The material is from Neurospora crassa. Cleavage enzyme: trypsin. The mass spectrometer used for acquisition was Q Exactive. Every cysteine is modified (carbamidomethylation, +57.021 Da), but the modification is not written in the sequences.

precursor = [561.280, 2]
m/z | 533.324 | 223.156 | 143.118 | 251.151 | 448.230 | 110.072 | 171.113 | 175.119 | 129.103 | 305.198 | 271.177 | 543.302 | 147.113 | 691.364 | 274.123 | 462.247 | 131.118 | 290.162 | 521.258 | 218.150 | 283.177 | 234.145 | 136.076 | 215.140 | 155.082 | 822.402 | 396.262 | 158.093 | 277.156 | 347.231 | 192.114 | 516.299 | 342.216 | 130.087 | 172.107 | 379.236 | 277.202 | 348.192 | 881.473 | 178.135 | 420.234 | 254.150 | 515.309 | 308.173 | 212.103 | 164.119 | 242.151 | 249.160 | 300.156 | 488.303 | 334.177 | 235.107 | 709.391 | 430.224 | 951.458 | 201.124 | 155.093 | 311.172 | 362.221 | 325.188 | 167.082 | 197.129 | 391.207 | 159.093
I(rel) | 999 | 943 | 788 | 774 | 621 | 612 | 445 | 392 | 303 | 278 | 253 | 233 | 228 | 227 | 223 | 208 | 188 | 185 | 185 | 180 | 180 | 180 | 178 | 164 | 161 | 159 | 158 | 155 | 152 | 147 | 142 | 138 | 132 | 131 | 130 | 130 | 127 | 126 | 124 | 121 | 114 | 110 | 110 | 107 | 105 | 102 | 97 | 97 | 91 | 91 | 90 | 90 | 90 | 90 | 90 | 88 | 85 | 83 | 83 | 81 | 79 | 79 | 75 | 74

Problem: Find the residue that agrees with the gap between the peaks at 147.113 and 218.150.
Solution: The gap amounts to 71.037; the matching residue is alanine (A) at residue mass 71.037.

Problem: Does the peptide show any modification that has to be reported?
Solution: None to report.

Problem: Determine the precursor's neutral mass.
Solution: The neutral mass is 1120.545 Da, from (m/z − 1.00728) × 2.

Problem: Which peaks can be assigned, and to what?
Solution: 129.103 -> y1-H2O, 130.087 -> y1-NH3, 143.118 -> a2, 147.113 -> y1, 171.113 -> b2, 201.124 -> y2-NH3, 218.150 -> y2, 300.156 -> b3, 521.258 -> y5, 691.364 -> y7, 822.402 -> y8

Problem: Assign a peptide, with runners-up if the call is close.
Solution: {"AVEMGLTSDAK": 0.99}